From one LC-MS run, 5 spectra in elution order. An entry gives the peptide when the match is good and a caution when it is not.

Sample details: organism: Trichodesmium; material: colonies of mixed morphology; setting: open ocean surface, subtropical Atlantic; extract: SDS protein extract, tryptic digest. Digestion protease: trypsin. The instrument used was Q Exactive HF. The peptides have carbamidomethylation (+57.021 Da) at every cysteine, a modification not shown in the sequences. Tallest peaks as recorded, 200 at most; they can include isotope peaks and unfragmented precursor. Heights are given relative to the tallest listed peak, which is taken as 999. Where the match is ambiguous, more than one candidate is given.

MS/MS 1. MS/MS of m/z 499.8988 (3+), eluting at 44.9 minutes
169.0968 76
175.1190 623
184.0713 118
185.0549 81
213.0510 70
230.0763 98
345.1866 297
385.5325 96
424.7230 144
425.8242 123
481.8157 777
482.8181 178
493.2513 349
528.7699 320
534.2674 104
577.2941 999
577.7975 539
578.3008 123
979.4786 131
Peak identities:
y1 +R	175.1190
y4 +PFD	534.2674
y7++ +ASR	424.7230
y8++ +H	493.2513
y9++ +A	528.7699
y10++ +P	577.2941
b2 +ND	230.0763
b2-NH3	213.0510
internal-PA	169.0968
y10++ M+1	577.7975
y10++ M+2	578.3008
Top hit: NDDPAHASRPFDR
How sure: very strong
Modified residues: none
Intensity explained: 66%
Cleavages seen: 7 of 12

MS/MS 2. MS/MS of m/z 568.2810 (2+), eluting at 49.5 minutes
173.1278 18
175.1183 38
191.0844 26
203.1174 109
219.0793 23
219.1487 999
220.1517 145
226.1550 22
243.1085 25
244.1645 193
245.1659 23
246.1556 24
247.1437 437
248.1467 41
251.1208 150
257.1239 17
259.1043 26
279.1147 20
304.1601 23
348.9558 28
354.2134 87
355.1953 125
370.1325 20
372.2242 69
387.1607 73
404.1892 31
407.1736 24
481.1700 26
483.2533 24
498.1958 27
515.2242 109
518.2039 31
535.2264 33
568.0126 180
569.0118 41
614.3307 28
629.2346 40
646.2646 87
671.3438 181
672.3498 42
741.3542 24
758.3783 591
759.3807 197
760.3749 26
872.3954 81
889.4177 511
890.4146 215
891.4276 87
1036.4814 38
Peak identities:
y2 +PK	244.1645
y3 +Q	372.2242
y5 +NQ	614.3307
y6 +G	671.3438
y7 +S	758.3783
y8 +M	889.4177
y9 +F	1036.4814
b2 +VF	247.1437
y2-H2O	226.1550
y3-H2O	354.2134
y3-NH3	355.1953
y4-NH3	483.2533
y7-NH3	741.3542
y8-NH3	872.3954
a2	219.1487
internal-MS-CO	191.0844
internal-MS	219.0793
internal-NQ	243.1085
internal-FM-CO	251.1208
internal-QQ	257.1239
internal-SGN	259.1043
internal-FM	279.1147
internal-SGNQ	387.1607
a2 M+1	220.1517
y2 M+1	245.1659
b2 M+1	248.1467
y6 M+1	672.3498
y7 M+1	759.3807
y8 M+1	890.4146
Top hit: VFMSGNQQPK
How sure: very strong
Modified residues: none
Intensity explained: 82%
Cleavages seen: 7 of 9

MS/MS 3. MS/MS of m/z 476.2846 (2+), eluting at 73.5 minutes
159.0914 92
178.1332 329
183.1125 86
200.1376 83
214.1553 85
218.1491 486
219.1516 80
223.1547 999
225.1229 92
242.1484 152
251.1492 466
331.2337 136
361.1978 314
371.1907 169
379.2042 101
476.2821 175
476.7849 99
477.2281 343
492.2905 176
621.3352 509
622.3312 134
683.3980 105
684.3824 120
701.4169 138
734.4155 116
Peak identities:
y2 +AK	218.1491
y3 +L	331.2337
y6 +QLE	701.4169
b2 +HI	251.1492
b3 +Q	379.2042
b4 +L	492.2905
b5 +E	621.3352
b6 +L	734.4155
y2-H2O	200.1376
b3-H2O	361.1978
a2	223.1547
p++	476.2821
internal-IQ-CO	214.1553
internal-IQ	242.1484
internal-QLE	371.1907
y2 M+1	219.1516
p++ M+1	476.7849
Top hit: HIQLELAK
How sure: very strong
Modified residues: none
Intensity explained: 77%
Cleavages seen: 5 of 7

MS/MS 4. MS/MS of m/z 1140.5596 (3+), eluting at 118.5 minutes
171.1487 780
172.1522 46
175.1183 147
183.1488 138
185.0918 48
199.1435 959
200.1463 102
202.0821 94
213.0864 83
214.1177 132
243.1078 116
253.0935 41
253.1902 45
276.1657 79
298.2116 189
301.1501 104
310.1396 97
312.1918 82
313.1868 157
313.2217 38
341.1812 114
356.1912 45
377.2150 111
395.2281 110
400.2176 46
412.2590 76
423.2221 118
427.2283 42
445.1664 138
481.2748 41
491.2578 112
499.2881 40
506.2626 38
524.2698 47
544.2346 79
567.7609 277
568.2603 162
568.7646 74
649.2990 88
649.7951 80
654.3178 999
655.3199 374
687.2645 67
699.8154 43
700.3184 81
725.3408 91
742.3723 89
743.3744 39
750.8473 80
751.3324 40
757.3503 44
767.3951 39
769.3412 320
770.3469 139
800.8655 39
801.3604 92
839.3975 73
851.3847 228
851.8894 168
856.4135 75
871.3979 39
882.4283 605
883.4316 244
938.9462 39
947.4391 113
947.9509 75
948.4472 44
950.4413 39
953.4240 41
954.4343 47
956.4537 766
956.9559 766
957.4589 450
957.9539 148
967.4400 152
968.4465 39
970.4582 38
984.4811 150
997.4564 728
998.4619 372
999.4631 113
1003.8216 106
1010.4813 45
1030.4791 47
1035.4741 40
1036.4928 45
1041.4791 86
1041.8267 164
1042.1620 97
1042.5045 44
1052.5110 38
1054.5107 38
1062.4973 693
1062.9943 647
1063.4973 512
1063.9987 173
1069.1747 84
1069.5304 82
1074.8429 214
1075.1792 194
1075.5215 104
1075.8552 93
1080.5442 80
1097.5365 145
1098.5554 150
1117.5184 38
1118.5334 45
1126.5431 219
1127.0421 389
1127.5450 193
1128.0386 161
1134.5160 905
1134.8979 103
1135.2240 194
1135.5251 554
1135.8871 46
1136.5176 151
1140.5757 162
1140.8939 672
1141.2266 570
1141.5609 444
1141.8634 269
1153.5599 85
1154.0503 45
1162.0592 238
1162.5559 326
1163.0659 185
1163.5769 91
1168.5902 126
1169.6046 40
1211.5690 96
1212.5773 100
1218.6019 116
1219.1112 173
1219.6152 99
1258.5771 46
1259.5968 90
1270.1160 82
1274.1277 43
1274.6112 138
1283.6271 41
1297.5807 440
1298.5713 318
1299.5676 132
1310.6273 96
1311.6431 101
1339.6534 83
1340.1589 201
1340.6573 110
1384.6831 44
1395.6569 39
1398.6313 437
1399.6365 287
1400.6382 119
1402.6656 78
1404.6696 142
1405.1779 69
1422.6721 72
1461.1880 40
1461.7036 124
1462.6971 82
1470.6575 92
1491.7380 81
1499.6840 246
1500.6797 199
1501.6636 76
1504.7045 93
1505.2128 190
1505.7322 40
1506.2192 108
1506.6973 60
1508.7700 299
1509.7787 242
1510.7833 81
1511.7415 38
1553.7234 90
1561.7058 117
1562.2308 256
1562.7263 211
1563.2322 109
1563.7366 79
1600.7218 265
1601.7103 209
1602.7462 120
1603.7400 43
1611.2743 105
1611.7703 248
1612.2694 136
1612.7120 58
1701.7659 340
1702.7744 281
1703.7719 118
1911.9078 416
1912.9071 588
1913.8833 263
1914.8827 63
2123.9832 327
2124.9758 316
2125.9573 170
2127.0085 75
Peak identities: nothing assigned
Top hit: unidentified

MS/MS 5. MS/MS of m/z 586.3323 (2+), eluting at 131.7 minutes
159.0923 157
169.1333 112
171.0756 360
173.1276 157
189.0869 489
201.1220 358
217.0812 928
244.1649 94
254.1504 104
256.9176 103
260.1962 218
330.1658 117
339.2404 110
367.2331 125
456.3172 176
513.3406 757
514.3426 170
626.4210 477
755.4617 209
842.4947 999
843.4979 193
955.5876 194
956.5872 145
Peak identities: nothing assigned
Top hit: none found